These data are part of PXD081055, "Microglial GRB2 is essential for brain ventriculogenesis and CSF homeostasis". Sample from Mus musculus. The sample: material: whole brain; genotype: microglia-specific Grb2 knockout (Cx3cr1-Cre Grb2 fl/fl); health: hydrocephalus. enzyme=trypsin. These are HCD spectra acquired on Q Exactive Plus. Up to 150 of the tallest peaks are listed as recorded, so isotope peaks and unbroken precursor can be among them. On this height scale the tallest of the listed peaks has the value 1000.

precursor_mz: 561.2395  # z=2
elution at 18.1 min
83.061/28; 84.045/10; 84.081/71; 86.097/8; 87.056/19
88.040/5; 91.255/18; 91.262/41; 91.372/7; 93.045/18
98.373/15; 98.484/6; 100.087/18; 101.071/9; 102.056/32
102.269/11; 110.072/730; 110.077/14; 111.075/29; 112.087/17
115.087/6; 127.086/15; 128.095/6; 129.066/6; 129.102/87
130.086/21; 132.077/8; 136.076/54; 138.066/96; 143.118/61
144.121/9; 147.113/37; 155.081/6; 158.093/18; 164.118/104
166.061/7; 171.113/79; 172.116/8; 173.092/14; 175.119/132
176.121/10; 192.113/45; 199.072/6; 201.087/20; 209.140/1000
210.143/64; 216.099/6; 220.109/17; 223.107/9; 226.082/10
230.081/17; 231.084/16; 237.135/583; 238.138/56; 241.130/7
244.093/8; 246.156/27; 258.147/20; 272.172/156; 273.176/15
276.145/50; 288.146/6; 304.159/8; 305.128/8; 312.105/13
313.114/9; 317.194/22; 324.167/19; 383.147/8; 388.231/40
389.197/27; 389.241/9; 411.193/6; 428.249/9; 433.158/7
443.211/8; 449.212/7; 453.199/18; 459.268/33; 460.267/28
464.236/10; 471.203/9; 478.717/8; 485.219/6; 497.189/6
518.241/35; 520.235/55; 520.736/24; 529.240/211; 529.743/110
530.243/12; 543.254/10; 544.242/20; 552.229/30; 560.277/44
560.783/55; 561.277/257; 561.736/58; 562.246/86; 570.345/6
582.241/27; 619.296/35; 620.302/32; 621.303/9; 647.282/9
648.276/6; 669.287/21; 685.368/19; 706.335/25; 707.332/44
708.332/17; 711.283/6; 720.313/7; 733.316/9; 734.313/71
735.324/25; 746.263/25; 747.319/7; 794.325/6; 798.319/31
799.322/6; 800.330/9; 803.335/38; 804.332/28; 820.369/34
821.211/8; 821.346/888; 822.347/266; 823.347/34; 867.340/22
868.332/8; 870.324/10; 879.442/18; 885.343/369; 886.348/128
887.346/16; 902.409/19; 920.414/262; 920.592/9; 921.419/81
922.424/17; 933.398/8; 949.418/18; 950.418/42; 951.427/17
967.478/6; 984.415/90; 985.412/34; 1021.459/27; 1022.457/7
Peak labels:
175.119 y1
453.199 y3
582.241 y4
711.283 y5
798.319 y6
885.343 y7
984.415 y8
237.135 b2
324.167 b3
411.193 b4
669.287 b6
158.093 y1-NH3
389.197 y3-CH4SO
518.241 y4-CH4SO
647.282 y5-CH4SO
734.313 y6-CH4SO
821.346 y7-CH4SO
867.340 y7-H2O
868.332 y7-NH3
920.414 y8-CH4SO
209.140 a2
529.240 precursor-CH4SO 2+
552.229 precursor-H2O 2+
433.158 int SSEE
84.045 immonium E-H2O
102.056 immonium E
110.072 immonium H
112.087 immonium R-NH3
111.075 immonium H isotope
176.121 y1 isotope
210.143 a2 isotope
238.138 b2 isotope
529.743 precursor-CH4SO 2+ isotope
530.243 precursor-CH4SO 2+ 2nd isotope
799.322 y6 isotope
822.347 y7-CH4SO isotope
823.347 y7-CH4SO 2nd isotope
886.348 y7 isotope
887.346 y7 2nd isotope
921.419 y8-CH4SO isotope
922.424 y8-CH4SO 2nd isotope
985.412 y8 isotope
Proposed peptide: HVSSEEM[Oxidation]MR
Certainty: low
Could also be: HVSSEEMM[Oxidation]R - low
The doubt is over which residue is modified.
Precursor neutral mass: 1120.464 Da